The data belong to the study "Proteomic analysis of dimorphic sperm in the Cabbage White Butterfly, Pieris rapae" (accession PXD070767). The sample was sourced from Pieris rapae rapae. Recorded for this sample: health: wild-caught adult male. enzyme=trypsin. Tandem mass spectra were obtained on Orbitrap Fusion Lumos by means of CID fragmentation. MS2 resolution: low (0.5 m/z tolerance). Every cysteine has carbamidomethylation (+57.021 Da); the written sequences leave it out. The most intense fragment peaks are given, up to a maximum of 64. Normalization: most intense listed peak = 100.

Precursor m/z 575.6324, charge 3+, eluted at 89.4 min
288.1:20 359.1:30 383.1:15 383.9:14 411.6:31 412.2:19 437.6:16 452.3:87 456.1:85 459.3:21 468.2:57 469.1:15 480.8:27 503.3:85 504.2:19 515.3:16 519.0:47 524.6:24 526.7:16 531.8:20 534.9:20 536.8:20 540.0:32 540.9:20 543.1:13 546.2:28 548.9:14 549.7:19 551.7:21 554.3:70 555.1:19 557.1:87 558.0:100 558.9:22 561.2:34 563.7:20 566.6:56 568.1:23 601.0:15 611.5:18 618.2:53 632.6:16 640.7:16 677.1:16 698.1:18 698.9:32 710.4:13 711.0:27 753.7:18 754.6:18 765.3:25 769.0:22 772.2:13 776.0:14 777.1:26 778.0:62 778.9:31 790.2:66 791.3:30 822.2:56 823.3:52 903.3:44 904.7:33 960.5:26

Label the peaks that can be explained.
b8++ at 452.3, y5 at 503.3, b10++ at 554.3, b7 at 790.2, y9++ at 468.2, y8 at 822.2, y6 at 618.2, b8 at 903.3, y8++ at 411.6, b7 13C at 791.3, y3 at 359.1, b9++ at 480.8, b9 at 960.5, y7 at 765.3, y10++ at 524.6, y11++ at 568.1, y2 at 288.1, y5 13C at 504.2, y13++ at 698.1, b6 at 677.1, b15++ at 776.0, b14-H2O++ at 710.4, b7-H2O at 772.2

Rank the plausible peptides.
SLEPYSIIGFDGSAIR 0.99